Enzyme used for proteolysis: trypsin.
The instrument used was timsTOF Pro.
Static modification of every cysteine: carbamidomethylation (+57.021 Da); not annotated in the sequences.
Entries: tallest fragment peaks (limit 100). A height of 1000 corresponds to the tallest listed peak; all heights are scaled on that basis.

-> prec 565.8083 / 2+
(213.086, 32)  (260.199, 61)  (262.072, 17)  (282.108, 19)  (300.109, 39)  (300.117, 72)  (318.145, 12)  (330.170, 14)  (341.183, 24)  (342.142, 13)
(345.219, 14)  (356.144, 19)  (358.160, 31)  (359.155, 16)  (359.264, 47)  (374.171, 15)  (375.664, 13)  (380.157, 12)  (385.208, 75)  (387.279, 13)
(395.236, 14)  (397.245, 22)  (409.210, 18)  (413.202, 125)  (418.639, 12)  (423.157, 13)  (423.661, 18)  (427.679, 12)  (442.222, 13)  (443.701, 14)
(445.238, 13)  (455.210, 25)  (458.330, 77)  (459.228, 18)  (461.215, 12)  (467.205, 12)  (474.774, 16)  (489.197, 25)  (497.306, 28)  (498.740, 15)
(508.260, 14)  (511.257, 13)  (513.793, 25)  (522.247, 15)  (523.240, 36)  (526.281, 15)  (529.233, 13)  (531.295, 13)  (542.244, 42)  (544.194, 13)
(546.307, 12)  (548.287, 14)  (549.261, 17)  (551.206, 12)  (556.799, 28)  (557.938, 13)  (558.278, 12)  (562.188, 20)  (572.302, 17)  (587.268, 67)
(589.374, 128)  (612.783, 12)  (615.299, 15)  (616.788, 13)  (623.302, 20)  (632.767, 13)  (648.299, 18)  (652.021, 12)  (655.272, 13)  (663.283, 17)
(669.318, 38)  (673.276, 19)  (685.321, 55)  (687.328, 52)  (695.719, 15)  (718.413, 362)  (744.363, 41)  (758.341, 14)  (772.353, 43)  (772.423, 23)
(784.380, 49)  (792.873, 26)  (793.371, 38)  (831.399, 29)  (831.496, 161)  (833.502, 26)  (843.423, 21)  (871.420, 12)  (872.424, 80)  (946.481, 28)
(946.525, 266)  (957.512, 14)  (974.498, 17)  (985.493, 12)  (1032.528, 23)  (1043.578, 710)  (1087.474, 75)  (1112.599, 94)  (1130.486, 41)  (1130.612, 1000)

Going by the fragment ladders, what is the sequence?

Neutral mass 1129.602 Da (precursor m/z 565.8083, 2+).

The y ions, taken from the C-terminus, build up from water plus a proton (19.018):
y2 260.199: +241.181 = tentatively K + L/I, order unknown
y3 359.264: +99.065 = V
y4 458.330: +99.066 = V
y5 589.374: +131.044 = M
y6 718.413: +129.039 = E
y7 831.496: +113.083 = L/I
y8 946.525: +115.029 = D
y9 1043.578: +97.053 = P
End of the y ladder to MH+: 87.03 = S

From a start of one proton (1.007), the b ions read from the N-terminal end:
b(n) 300.117: +299.110 = an unassigned stretch
b(n) 413.202: +113.085 = L/I
b(n) 542.244: +129.042 = E
b(n) 772.353: +230.109 = tentatively E + T, or M + V, order unknown
b(n) 871.420: +99.067 = V
From: last b ion; to: whole peptide (MH+ - H2O); difference: 241.18 = tentatively K + L/I, order unknown

That gives SPDLEMVV<241.181>; these steps do not settle the rest. I and L are not distinguished.

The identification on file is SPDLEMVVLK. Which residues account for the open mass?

LK weighs 241.179, for the gap of 241.181.
Total: 1129.605 Da calculated, 1129.602 Da from the precursor.

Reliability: firm, 99%
What each peak is: [(213.086, "int PD"), (260.199, "y2"), (282.108, "b3-H2O"), (300.117, "b3"), (358.160, "int DLE"), (359.264, "y3"), (374.171, "int LEM"), (385.208, "a4"), (413.202, "b4"), (455.210, "int PDLE"), (458.330, "y4"), (459.228, "int EMVV"), (489.197, "int DLEM"), (542.244, "b5"), (556.799, "prec-H2O++"), (589.374, "y5"), (655.272, "b6-H2O"), (685.321, "int PDLEMV"), (718.413, "y6"), (772.353, "b7"), (831.496, "y7"), (843.423, "a8"), (871.420, "b8"), (946.525, "y8"), (1043.578, "y9"), (1130.612, "prec")]